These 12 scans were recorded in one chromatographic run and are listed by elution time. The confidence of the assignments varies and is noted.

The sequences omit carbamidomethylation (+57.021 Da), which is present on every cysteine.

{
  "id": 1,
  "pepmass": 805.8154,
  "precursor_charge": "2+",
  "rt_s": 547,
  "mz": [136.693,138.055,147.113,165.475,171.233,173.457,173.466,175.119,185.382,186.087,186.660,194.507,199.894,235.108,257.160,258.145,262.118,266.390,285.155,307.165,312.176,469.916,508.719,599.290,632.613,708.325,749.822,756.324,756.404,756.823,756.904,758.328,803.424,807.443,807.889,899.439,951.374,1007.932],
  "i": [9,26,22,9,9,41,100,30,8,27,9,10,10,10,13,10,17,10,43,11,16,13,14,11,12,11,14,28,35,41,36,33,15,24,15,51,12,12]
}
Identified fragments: nothing assigned
Top candidate: no confident match

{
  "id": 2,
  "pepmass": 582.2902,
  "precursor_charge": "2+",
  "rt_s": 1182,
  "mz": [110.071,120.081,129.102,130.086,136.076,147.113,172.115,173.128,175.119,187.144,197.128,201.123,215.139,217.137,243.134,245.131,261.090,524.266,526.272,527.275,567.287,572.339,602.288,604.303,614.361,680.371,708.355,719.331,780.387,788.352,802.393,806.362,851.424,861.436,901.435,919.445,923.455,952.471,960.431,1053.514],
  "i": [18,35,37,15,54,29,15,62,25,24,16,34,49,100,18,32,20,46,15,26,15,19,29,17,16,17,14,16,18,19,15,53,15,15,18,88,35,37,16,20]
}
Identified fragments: y1+ +K 147.113, y8+ 806.362, y9+ +L 919.445, b2+ +ML 245.131, y1-H2O+ 129.102, y1-NH3+ 130.086, y8-H2O+ 788.352, y9-H2O+ 901.435, a2+ 217.137
Top candidate: MLLNGESSQGK
Confidence: 85%

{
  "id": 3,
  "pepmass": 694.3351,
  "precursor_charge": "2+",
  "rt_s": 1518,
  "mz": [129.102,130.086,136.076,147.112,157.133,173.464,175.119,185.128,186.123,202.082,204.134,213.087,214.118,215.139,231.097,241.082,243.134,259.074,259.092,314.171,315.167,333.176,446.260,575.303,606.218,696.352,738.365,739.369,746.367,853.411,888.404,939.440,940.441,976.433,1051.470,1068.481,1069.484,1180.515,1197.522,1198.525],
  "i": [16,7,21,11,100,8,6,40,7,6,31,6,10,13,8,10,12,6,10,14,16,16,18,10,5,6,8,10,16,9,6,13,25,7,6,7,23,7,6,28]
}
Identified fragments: nothing assigned
Top candidate: no reliable match

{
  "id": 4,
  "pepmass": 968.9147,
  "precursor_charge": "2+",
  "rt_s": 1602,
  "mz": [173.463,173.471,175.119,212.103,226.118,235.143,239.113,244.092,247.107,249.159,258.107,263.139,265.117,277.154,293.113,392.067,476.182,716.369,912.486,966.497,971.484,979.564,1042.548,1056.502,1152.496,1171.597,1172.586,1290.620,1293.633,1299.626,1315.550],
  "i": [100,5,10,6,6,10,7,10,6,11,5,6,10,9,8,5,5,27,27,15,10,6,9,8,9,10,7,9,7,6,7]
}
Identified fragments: nothing assigned
Top candidate: unknown

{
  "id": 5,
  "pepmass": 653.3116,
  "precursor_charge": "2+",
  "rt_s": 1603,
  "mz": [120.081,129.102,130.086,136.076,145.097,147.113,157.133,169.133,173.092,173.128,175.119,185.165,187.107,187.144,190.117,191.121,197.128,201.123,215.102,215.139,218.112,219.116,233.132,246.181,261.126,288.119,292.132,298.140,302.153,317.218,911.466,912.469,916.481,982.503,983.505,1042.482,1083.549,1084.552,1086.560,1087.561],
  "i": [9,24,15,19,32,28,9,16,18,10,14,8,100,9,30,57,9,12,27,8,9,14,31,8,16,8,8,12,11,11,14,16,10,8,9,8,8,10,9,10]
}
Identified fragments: nothing assigned
Top candidate: no peptide assigned

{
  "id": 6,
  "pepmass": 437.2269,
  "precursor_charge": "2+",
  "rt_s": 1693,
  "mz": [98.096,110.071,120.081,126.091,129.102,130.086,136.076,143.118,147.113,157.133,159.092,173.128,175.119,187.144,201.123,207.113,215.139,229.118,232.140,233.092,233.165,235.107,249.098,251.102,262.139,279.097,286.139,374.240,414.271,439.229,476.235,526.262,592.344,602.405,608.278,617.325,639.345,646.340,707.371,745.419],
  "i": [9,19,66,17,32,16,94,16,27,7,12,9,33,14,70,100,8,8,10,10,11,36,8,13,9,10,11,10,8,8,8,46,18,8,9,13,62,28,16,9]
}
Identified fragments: y1+ +R 175.119, y3+ +YT 439.229, y4+ +S 526.262, y5+ +L 639.345, b2+ +SF 235.107, a2+ 207.113, internal LS-CO 173.128, internal LS 201.123, internal SY-H2O 233.092, internal SY 251.102, imm. F 120.081, imm. Y 136.076
Top candidate: SFLSYTR
Confidence: 30%
Other contenders: SFISYTR, probability 30%
I/L variants: identical fragment masses.

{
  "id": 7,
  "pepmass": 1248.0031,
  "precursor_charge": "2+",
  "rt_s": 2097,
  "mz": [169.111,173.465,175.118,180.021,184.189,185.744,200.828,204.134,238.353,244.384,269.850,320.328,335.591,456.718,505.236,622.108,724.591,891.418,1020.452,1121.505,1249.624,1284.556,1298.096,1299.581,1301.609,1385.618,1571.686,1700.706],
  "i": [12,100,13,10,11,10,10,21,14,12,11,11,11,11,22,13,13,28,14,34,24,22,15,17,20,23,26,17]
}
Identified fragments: nothing assigned
Top candidate: none found

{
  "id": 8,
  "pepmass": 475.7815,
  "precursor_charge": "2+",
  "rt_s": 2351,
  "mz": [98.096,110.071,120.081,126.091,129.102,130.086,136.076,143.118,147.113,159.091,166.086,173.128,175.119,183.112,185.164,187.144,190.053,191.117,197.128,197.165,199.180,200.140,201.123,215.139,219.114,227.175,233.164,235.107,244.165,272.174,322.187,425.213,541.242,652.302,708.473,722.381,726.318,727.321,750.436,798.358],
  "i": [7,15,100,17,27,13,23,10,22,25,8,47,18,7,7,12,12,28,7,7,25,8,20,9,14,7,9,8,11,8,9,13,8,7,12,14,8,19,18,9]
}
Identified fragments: nothing assigned
Top candidate: no reliable match

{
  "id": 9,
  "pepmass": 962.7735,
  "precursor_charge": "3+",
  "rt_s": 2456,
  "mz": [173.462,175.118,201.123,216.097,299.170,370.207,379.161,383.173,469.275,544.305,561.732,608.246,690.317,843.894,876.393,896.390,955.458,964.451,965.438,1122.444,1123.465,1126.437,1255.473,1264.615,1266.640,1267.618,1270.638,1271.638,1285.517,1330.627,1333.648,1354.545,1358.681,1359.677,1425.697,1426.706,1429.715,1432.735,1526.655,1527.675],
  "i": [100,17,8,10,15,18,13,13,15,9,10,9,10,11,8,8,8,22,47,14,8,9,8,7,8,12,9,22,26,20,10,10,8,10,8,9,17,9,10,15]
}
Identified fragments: nothing assigned
Top candidate: unknown

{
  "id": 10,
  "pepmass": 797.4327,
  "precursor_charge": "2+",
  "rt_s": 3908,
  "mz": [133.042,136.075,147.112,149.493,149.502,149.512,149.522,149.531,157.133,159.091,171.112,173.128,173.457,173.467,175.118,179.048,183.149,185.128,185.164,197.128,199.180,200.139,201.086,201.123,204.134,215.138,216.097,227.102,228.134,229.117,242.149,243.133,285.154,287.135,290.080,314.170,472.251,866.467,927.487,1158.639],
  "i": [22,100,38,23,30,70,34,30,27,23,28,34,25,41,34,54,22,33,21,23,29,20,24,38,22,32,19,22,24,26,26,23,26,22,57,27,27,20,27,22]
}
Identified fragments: nothing assigned
Top candidate: none found

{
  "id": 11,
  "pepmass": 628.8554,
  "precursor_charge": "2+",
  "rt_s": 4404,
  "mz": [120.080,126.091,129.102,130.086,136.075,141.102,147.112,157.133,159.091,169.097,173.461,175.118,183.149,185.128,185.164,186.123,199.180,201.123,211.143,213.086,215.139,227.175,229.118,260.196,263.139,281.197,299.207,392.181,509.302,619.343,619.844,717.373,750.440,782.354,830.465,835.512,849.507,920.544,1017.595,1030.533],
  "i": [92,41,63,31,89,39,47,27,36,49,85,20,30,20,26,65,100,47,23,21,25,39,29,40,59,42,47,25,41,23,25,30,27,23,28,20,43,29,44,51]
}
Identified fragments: y1+ +K 147.112, y5+ 717.373, y8+ +AEL 1030.533, b2+ +LL 227.175, y1-H2O+ 129.102, y1-NH3+ 130.086, a2+ 199.180, p-H2O++ 619.844, imm. W 159.091
Top candidate: LLAELPTWWK
Confidence: 85%

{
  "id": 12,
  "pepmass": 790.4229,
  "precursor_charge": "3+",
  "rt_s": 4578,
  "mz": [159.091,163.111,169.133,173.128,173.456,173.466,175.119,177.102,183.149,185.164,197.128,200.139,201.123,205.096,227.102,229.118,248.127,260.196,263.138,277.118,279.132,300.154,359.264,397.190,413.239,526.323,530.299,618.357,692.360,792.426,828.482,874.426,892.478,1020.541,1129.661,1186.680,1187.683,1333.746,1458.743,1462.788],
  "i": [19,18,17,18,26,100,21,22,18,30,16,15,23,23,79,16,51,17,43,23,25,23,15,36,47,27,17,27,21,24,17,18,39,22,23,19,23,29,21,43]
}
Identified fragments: nothing assigned
Top candidate: not identified

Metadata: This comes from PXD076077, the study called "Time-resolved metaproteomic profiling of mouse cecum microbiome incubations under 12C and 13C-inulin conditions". Mouse cecal microbial communities were incubated anaerobically in diluted medium with inulin, either unlabeled or uniformly 13C-labeled, to trace substrate assimilation into proteins by proteomic stable isotope probing. Samples were taken over a 24-hour time course (0–24 h) with biological replicates and analysed by label-free metaproteomics. Digest: trypsin. Setup: Orbitrap Fusion, HCD.